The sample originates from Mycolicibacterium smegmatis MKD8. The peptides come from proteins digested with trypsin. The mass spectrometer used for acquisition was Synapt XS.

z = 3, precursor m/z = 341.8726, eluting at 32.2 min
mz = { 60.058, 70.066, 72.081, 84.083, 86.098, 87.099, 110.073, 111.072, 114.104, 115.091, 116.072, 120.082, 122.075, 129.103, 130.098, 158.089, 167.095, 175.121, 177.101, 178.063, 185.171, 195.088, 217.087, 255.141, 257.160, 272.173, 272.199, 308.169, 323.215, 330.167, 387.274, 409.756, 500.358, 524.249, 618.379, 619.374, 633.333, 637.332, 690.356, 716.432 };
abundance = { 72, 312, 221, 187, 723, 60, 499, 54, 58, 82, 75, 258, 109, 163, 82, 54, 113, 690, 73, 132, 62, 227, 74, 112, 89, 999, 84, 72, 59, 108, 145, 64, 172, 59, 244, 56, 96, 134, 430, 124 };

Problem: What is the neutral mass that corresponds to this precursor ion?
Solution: 1022.596 Da [(m/z − 1.00728) × 3].

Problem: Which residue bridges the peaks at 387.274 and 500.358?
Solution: A gap of 113.084 fits leucine or isoleucine (L/I), residue mass 113.084.

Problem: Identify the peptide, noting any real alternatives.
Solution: LGHSEIIVR (95%)

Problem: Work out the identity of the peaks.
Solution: [(72.081, "imm V"), (86.098, "imm L/I"), (110.073, "imm H"), (158.089, "y1-17"), (167.095, "internal GH-28"), (175.121, "y1"), (195.088, "internal GH"), (257.160, "y2-17"), (308.169, "b3"), (330.167, "internal SEI"), (387.274, "y3"), (500.358, "y4"), (524.249, "b5"), (637.332, "b6"), (716.432, "y6")]